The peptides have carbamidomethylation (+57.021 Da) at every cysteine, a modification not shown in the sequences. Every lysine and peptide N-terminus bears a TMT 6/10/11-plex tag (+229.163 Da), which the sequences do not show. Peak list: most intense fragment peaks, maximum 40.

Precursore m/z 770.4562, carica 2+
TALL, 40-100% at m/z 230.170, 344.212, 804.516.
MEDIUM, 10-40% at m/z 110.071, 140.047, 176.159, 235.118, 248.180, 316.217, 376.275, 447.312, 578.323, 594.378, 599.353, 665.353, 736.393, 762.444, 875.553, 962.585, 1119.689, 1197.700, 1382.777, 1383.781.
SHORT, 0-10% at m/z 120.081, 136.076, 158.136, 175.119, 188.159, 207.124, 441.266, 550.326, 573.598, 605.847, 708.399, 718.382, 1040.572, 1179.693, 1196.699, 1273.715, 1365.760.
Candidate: NPHSAPLFAK
Est. probability: 99%
Alternatives: -
PTMs: only the fixed ones
Chemical formula: C66[13C]8H116N16[15N]2O17
Calculated mass: 1538.8975 Da
Mass error: +0.2 ppm
Share of listed intensity explained: 66%
Bonds covered: 8 of 9
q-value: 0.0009
Source protein: Hsp70-interacting protein N-terminal domain-containing protein (NEMVEDRAFT_v1g79755, A7RFM8)
Neutral mass: 1538.898 Da
Residues whose order the peaks leave open: P6-L7
Assignments: 110.071 is immonium H, 120.081 is immonium F, 207.124 is internal PH-CO, 230.170 is intact tag, 235.118 is internal PH, 316.217 is a1, 344.212 is b1, 376.275 is y1, 441.266 is b2, 447.312 is y2, 550.326 is y8 2+, 578.323 is b3, 594.378 is y3, 665.353 is b4, 708.399 is a5, 718.382 is b5-H2O, 736.393 is b5, 804.516 is y5, 875.553 is y6, 962.585 is y7, 1196.699 is y9

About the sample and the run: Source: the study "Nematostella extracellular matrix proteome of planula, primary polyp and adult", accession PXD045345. The sample is from Nematostella vectensis. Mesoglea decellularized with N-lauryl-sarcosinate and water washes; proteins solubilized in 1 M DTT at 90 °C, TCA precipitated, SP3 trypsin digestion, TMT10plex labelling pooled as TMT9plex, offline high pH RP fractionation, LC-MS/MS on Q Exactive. Conditions of this sample: material: decellularized mesoglea (extracellular matrix). enzyme=trypsin. Data acquired on Q Exactive.